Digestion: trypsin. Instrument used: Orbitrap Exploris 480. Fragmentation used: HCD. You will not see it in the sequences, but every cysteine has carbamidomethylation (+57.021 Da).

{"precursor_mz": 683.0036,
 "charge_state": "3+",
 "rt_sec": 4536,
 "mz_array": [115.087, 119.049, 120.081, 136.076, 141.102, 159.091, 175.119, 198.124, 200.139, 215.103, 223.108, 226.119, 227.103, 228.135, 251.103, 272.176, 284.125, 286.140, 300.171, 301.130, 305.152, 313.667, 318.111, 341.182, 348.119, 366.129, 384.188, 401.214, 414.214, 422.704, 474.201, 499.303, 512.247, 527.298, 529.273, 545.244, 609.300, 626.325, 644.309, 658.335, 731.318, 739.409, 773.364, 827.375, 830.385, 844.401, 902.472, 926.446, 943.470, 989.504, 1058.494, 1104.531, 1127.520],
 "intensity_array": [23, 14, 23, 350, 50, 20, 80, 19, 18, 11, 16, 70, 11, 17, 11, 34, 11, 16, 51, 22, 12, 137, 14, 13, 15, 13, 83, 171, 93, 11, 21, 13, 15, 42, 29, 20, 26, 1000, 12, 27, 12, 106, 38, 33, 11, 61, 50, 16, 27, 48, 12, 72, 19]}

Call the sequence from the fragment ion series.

Given a precursor m/z of 683.0036 and a charge of 3+, the neutral mass equals 2045.989 Da.

Start at 19.018 (water plus a proton) and follow the y series from the C-terminus:
y1 175.119: +156.101 = R
y3 401.214: +226.095 = a gap consistent with E + P
y4 529.273: +128.059 = Q
y5 626.325: +97.052 = P
y6 739.409: +113.084 = L/I
y7 902.472: +163.063 = Y
y8 989.504: +87.032 = S
y9 1104.531: +115.027 = D
Difference between MH+ and the last y ion: 942.47 = residues not identified by this step

b series from the N-terminal end, starting value H+ (1.007):
b2 300.171: +299.164 = a gap consistent with L/I + W
b3 414.214: +114.043 = N
b4 527.298: +113.084 = L/I
b5 658.335: +131.037 = M
b6 773.364: +115.029 = D
b7 844.401: +71.037 = A
b8 943.470: +99.069 = V
b9 1058.494: +115.024 = D

These steps get as far as [299.164]NLMDAVDSYLPQ[226.095]R, leaving the gaps open. Leu and Ile weigh the same, so both are written L.

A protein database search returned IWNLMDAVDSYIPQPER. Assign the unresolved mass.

299.164 = IW (calculated 299.163)
226.095 = PE (calculated 226.095)
Peptide mass: 2045.988 Da (calculated).

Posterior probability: 99%
Fragment ions:
175.119 → y1 +R
401.214 → y3 +PE
529.273 → y4 +Q
626.325 → y5 +P
313.667 → y5++
739.409 → y6 +I
902.472 → y7 +Y
989.504 → y8 +S
1104.531 → y9 +D
300.171 → b2 +IW
414.214 → b3 +N
527.298 → b4 +L
658.335 → b5 +M
773.364 → b6 +D
844.401 → b7 +A
943.470 → b8 +V
1058.494 → b9 +D
384.188 → y3-NH3
512.247 → y4-NH3
609.300 → y5-NH3
305.152 → y5-NH3++
827.375 → b7-NH3
926.446 → b8-NH3
1127.520 → b10-H2O
272.176 → a2
499.303 → a4
198.124 → internal-PQ-CO
200.139 → internal-NL-CO
215.103 → internal-VD
223.108 → internal-SY-CO
226.119 → internal-PQ
227.103 → internal-PE
228.135 → internal-NL
251.103 → internal-SY
286.140 → internal-DAV
301.130 → internal-WN
318.111 → internal-MDA
348.119 → internal-DSY-H2O
366.129 → internal-DSY
474.201 → internal-NLMD
136.076 → immonium Y
159.091 → immonium W